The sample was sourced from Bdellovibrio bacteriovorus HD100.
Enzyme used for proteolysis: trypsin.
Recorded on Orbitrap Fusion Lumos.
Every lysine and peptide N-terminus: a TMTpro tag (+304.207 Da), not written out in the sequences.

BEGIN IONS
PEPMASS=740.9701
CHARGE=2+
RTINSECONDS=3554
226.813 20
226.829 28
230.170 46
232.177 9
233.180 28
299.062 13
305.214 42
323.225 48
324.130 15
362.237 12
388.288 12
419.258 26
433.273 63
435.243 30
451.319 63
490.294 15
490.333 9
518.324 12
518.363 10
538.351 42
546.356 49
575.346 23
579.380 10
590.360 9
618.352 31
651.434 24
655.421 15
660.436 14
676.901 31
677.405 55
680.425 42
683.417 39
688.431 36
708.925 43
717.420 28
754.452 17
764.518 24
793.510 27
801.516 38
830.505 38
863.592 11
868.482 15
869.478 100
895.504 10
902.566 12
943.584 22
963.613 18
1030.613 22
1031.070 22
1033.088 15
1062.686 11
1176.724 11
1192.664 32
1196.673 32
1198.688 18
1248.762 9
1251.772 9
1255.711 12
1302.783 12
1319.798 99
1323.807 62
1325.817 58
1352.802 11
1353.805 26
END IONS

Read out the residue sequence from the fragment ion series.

Precursor m/z 740.9701 at 2+ works out to 1479.926 Da neutral mass.

y series, C-terminal residue first, counted from water plus a proton (19.018):
y1 451.319: +432.301 = K(+304.21)
y2 579.380: +128.061 = Q
y3 680.425: +101.045 = T
y4 793.510: +113.085 = L/I
y6 963.613: +170.103 = possibly A + V, or G + L/I (order not shown)
y7 1062.686: +99.073 = V
From the end of the y ladder to the whole peptide (MH+): 418.25 = a mass that would fit N, or G + G, after taking off the terminal +304.21

Starting from a proton (1.007), the b series reads from the N-terminus:
b1 362.237: +361.230 = G with the terminal +304.21
b2 419.258: +57.021 = G
b3 518.324: +99.066 = V
b4 575.346: +57.022 = G
b5 688.431: +113.085 = L/I
b6 801.516: +113.085 = L/I
b7 902.566: +101.050 = T
b8 1030.613: +128.047 = Q
From the last b ion up to MH+ less water: 432.31 = K(+304.21)

The sequence assigned to this spectrum is GGVGIITQK, and its computed mass is 1479.927 Da. The steps do not tell L from I, so the letters chosen there are not shown by the ladders.

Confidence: 0.99
Ion assignments: tag ion = 305.214; b1 = 362.237; b2 = 419.258; y1 = 451.319; a3 = 490.333; b3 = 518.324; b4 = 575.346; y2 = 579.380; a5 = 660.436; y3 = 680.425; b5 = 688.431; y4 = 793.510; b6 = 801.516; b7 = 902.566; y6 = 963.613; b8 = 1030.613; y7 = 1062.686
Probably co-isolated: NAQVLISK [z=2] - b2 = 490.294; y2 = 538.351; b3 = 618.352; y3 = 651.434; b4 = 717.420; y4 = 764.518; b5 = 830.505; y5 = 863.592; b6 = 943.584